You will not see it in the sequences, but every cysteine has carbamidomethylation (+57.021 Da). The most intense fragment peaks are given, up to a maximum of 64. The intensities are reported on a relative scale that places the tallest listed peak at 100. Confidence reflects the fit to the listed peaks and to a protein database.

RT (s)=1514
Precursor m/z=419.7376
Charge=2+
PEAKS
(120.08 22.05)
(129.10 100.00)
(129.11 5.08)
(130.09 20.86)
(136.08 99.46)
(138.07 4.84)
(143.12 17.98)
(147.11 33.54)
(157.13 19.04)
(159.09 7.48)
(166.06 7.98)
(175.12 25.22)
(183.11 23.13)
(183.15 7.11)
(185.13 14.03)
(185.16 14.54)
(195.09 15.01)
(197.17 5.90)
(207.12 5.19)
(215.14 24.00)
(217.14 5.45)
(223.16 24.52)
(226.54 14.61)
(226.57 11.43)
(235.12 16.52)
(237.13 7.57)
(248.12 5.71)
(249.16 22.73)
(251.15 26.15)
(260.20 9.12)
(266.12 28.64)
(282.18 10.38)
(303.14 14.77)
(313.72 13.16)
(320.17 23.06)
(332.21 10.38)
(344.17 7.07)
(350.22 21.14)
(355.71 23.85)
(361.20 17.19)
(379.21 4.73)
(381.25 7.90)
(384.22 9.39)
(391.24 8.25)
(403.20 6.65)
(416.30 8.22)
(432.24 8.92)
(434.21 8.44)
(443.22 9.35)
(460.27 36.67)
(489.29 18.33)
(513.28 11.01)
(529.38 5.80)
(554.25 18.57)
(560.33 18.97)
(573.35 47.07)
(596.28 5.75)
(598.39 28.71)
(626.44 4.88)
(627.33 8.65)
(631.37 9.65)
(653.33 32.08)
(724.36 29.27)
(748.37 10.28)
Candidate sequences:
- AGHIVWR [secure, 99%]
Molecular formula: C39H59N13O8
Calculated monoisotopic mass: 837.4610 Da
Error: -0.4 ppm
Share of listed intensity explained: 19%
Source protein: D-ornithine 4,5-aminomutase S subunit (Ferpe_1993, H9UEU8)
Location: 82-88
Termini: one end was not made by the enzyme
Residues the ladder does not order: none
Assignments: {"175.12": "y1", "361.20": "y2", "460.27": "y3", "573.35": "y4", "355.71": "y5^2+", "384.22": "y6^2+", "266.12": "b3", "379.21": "b4", "344.17": "y2-NH3", "248.12": "b3-H2O", "129.11": "immonium R", "159.09": "immonium W"}

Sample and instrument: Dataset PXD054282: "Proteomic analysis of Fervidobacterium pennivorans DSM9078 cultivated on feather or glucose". The sample comes from Fervidobacterium pennivorans DSM 9078. Sample conditions: strain: DSM 9078; genome: CP003260. Proteolytic enzyme: trypsin. Which instrument? Orbitrap Exploris 480.